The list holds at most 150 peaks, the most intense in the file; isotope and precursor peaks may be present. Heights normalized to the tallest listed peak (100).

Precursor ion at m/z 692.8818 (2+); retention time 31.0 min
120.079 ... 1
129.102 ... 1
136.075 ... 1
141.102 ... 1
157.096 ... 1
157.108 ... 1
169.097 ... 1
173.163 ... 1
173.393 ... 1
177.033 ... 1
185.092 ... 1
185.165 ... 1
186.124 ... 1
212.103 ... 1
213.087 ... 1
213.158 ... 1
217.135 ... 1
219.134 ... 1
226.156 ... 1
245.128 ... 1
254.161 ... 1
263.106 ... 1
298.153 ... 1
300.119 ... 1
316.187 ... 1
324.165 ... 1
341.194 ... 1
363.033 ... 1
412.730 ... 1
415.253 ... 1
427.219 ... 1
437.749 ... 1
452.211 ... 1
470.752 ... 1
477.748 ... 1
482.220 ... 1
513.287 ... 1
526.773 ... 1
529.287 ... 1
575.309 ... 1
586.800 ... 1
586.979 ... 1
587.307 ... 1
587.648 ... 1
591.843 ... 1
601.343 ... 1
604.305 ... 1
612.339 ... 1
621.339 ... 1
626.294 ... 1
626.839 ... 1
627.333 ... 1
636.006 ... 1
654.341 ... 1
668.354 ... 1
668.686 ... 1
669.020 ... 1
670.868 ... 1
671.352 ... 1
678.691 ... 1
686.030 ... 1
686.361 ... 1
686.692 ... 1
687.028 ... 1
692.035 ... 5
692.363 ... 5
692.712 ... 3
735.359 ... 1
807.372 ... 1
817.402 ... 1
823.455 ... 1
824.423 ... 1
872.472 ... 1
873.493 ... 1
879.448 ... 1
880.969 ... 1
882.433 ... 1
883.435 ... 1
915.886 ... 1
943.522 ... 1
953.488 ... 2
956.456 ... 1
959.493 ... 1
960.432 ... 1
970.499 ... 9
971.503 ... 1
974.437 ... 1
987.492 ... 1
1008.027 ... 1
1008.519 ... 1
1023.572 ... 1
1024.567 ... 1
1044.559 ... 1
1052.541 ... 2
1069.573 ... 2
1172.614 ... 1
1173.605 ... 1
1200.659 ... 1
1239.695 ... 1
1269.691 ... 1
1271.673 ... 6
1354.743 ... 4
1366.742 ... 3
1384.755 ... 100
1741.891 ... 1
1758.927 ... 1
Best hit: SPRTAVRSDVPSL
Chance of being right: 60%
Close rivals: something else [40%]
Observed mass: 1383.749 Da
Fragment ions: parent at 1384.755 | b9 at 970.499 | b10 at 1069.573 | b10-17 at 1052.541 | b9-17 at 953.488 | y3 at 316.187 | y10 at 1044.559 | y11 at 1200.659 | b2 at 185.092 | y4 at 415.253 | b12^2 at 627.333 | b10-17^2 at 526.773 | y8 at 872.472 | a2 at 157.096 | b6 at 612.339 | b3 at 341.194 | y9 at 943.522 | b11-17^2 at 575.309 | y11-18^2 at 591.843 | y2 at 219.134 | b3-17 at 324.165 | b9 13C at 971.503 | b5 at 513.287

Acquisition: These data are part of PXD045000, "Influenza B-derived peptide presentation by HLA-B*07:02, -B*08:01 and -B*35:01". The sample was prepared from Homo sapiens. Sample details: strain: C1R.B*07:02; material: B-lymphoblastoid cells; genotype: transfected with HLA-B*07:02; treatment: uninfected; extract: HLA class I peptides immunopurified with W6/32 antibody; fraction: pool 5. The peptides went into the measurement without being digested by a protease. Spectrometer: Q Exactive.